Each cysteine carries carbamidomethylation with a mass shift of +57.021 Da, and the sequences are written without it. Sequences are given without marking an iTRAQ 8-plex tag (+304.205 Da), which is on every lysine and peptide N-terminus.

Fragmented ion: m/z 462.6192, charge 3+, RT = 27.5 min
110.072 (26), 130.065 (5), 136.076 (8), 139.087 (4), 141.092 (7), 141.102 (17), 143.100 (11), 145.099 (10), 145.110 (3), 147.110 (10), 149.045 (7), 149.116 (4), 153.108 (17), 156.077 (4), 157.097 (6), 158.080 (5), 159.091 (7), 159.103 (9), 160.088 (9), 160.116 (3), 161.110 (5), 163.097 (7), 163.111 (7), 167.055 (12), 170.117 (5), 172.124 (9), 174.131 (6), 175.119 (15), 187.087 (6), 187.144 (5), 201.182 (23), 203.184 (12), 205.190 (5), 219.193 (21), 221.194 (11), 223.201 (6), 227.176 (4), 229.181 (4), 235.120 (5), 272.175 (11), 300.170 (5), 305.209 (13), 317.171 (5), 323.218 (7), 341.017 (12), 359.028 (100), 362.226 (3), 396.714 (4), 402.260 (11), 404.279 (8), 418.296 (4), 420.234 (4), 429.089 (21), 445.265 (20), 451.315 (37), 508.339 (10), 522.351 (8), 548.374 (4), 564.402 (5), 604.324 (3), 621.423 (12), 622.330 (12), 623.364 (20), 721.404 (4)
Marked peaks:
451.315 → y1+
564.402 → y2+
622.330 → b3+
721.404 → b4+
604.324 → b3-H2O+
Best match: TSEVTIK
Confidence: 90%
Other possibilities: -
Chemical formula: C47[13C]14H108N14[15N]2O19
Monoisotopic mass: 1384.8387 Da
Matched intensity: 9%
Backbone bonds with an ion: 4 of 6
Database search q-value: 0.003
Protein match: Uncharacterized protein (C7M84_022289, A0A3R7MS62)
Taxon: Penaeus vannamei
Observed mass: 1384.836 Da
Order not shown by the fragments: T1-E3

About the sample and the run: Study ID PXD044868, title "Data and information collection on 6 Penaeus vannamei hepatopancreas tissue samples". Origin (species): Penaeus vannamei. Experimental condition: material: hepatopancreas; treatment: white spot syndrome virus infection; time: 12 h post infection. Proteins were digested with trypsin. The measurements were made on Q Exactive HF.